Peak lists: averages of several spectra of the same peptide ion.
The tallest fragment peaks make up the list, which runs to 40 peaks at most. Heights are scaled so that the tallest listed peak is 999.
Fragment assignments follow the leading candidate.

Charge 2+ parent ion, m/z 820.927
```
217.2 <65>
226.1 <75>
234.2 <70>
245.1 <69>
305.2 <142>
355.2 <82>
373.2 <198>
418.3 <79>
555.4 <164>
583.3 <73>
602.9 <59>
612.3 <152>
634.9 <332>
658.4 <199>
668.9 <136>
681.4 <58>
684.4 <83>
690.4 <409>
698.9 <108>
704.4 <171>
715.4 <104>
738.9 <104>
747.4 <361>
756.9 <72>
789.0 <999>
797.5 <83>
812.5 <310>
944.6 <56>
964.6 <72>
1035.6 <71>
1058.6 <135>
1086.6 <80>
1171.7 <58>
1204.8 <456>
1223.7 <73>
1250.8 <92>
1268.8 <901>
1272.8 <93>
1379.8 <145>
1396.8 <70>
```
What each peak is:
ion	m/z
y2	234.2
y3	305.2
y4	418.3
y5	555.4
y6	684.4
y7	797.5
y8	944.6
y9	1058.6
y10	1171.7
y11	1268.8
y11++	634.9
y12	1396.8
y12++	698.9
y13++	747.4
b2	245.1
b3	373.2
b5	583.3
b9	1086.6
b10	1223.7
b10++	612.3
b11++	668.9
b12++	704.4
y11-H2O	1250.8
b3-H2O	355.2
y12-NH3 or a12	1379.8
Leading candidate: FPQPLNM[Oxidation]LEHLASK (99%)
Share of listed intensity explained: 55%
Cleavages seen: 12 of 13

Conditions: Source species: Rattus norvegicus. Precursor fragmentation: CID. Low-resolution MS/MS; allow 0.5 m/z on fragment masses.